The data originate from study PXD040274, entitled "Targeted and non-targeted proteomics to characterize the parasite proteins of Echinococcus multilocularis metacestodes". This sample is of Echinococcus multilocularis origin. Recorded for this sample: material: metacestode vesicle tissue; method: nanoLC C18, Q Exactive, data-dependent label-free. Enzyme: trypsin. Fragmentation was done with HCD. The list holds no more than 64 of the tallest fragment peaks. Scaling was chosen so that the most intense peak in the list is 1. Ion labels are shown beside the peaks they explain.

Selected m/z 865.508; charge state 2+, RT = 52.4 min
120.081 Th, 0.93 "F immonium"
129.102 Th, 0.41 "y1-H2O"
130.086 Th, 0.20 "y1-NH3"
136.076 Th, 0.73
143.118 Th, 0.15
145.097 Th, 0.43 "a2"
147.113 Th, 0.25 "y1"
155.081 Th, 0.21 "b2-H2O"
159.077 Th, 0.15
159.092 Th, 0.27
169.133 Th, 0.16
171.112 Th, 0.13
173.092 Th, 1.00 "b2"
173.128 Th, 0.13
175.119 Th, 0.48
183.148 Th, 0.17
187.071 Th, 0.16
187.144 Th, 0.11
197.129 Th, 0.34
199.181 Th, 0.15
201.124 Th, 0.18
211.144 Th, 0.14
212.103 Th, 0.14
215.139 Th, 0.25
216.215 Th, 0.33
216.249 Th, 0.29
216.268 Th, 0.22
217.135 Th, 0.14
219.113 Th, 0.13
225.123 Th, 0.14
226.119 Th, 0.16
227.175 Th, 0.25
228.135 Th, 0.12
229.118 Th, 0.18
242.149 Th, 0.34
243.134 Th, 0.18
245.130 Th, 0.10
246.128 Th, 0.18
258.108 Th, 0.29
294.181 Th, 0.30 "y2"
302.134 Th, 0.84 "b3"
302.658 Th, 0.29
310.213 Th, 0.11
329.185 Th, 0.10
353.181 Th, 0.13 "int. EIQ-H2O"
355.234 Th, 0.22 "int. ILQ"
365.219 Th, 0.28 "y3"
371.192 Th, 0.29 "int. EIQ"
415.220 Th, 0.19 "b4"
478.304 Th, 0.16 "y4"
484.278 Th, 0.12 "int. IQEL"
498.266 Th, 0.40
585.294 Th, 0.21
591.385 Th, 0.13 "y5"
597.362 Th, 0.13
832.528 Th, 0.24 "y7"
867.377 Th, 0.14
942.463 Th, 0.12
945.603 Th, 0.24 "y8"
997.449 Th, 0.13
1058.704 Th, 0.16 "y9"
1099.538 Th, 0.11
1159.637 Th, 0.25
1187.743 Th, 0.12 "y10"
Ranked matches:
1. TAEIQELILQLIAFK [99%]
PTMs: none
Formula: C81H136N18O23
Calculated monoisotopic mass: 1729.0026 Da
Bonds covered: 12 of 14
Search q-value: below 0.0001
Species: Echinococcus multilocularis
Stretches of unproven order: T1-A2, L9-Q10